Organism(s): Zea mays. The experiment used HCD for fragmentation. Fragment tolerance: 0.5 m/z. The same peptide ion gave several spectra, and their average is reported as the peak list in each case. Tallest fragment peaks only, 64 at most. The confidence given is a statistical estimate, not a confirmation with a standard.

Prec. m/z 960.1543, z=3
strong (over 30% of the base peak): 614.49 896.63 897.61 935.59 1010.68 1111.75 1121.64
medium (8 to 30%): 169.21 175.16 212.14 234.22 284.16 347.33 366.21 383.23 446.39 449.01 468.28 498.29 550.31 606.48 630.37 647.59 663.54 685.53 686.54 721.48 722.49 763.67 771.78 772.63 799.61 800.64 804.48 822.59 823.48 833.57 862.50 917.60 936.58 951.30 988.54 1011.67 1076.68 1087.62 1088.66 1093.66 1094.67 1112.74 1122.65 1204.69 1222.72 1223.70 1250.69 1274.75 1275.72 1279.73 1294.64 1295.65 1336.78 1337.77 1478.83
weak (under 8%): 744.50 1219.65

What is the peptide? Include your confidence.
LQLNHDTLWTGGPGNYTNPNAPAVLSK
Confidence in the match: 99%
Other possibilities: none found

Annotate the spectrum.
234.22 y2, 347.33 y3, 446.39 y4, 449.01 y9++, 468.28 b8++, 606.48 b5, 614.49 y6, 685.53 y7, 686.54 y7 isotope, 721.48 b6, 722.49 b6 isotope, 799.61 y8, 804.48 b7-H2O or y23+++, 822.59 b7, 823.48 b7 isotope, 896.63 y9, 897.61 y9 isotope, 917.60 b8-H2O, 935.59 b8, 936.58 b8 isotope, 1010.68 y10, 1011.67 y10 isotope, 1093.66 y11-H2O or a9, 1111.75 y11, 1112.74 y11 isotope, 1121.64 b9, 1122.65 b9 isotope, 1204.69 b10-H2O, 1222.72 b10, 1223.70 b10 isotope, 1274.75 y12, 1275.72 y12 isotope, 1279.73 b11, 1336.78 b12, 1337.77 b12 isotope